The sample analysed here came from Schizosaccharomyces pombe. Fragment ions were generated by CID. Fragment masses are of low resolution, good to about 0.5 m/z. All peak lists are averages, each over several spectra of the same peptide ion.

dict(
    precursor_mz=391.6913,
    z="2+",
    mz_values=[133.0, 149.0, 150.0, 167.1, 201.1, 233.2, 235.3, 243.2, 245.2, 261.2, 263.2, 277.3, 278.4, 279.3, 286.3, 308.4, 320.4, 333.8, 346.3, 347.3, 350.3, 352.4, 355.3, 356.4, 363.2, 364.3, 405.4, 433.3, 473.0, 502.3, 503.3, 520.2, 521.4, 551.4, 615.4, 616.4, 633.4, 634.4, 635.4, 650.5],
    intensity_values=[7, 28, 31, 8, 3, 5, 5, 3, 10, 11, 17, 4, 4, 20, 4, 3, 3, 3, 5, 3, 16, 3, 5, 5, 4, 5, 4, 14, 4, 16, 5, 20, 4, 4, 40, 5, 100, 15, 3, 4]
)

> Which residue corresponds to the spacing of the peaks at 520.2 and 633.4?
Spacing 113.2 -> leucine or isoleucine (L/I), residue mass 113.1.

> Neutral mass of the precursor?
It is 781.368 Da, since (m/z − 1.00728) × 2 gives that value.

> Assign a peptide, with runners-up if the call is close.
FGDLSIM
Probability: 99%
Competing matches: none

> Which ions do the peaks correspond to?
150.0 -> y1; 245.2 -> y2-H2O; 263.2 -> y2; 350.3 -> y3; 433.3 -> b4; 502.3 -> b5-H2O; 503.3 -> b5-H2O isotope; 520.2 -> b5; 615.4 -> b6-H2O; 616.4 -> b6-H2O isotope; 633.4 -> b6; 634.4 -> b6 isotope

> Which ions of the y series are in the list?
y1, y2 and y3.

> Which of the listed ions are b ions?
b4, b5 and b6.

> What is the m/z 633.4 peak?
m/z 633.4 is labelled b6, which refers to the first 6 residues (FGDLSI), charge 1+.

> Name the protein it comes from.
ATP synthase subunit d, mitochondrial (atp7, O94390), residues 169 to 175.